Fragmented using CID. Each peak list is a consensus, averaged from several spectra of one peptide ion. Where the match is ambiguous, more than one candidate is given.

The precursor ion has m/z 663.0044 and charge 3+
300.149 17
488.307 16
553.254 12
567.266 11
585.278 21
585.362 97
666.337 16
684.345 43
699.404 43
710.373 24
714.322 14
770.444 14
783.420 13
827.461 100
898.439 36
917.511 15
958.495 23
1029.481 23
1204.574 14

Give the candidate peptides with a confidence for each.
IADPSTVVDMMGANPTVIR [very strong, 99%]

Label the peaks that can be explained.
b3 300.149
y4 488.307
b6-H2O 567.266
b6 585.278
y5 585.362
b7-H2O 666.337
b7 684.345
y6 699.404
y7 770.444
b8 783.420
y8 827.461
b9 898.439
y9 958.495
b10 1029.481
y11 1204.574

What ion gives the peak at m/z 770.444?
That's y7 at m/z 770.444, in other words the last 7 residues (ANPTVIR), charge 1+.

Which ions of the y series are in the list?
y4, y5, y6, y7, y8, y9 and y11.

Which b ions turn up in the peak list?
b3, b6, b7, b8, b9 and b10.

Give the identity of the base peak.
The peak at m/z 827.461 belongs to y8, i.e. the last 8 residues (GANPTVIR), charge 1+.